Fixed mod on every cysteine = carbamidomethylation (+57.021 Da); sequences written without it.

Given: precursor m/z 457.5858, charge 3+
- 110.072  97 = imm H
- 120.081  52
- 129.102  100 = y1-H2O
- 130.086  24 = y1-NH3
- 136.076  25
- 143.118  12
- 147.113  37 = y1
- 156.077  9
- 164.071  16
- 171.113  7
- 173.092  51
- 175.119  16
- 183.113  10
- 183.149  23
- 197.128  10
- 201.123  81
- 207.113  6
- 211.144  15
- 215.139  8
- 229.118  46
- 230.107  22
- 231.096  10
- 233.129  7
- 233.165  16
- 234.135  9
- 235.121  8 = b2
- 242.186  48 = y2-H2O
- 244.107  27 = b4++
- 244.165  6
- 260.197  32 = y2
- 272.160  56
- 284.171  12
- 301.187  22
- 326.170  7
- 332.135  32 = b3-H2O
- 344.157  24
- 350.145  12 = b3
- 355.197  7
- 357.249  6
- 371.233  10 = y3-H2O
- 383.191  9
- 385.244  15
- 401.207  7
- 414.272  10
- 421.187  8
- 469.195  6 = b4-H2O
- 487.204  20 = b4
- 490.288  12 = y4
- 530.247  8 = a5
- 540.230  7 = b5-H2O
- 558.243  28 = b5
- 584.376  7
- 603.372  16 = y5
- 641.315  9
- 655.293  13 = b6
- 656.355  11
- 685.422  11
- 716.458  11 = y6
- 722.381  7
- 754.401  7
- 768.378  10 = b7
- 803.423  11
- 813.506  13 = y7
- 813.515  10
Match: HPDHAPLLTELK (confident)
Calculated mass: 1369.7354 Da
Intensity explained: 45%
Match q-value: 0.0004
Precursor neutral mass: 1369.736 Da
Order taken from the database: H1-P2, T9-E10

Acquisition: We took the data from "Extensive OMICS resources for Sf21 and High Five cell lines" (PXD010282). The study covers Spodoptera frugiperda and Trichoplusia ni. The sample: strain: Sf21; material: cells; extract: tryptic peptides, high pH reversed-phase prefractionated; method: MaxQuant Andromeda peak list, HCD FTMS. Protein digestion was performed with trypsin. These are deconvoluted peaks, so an ion of higher charge, the precursor included, can appear at its 1+ m/z.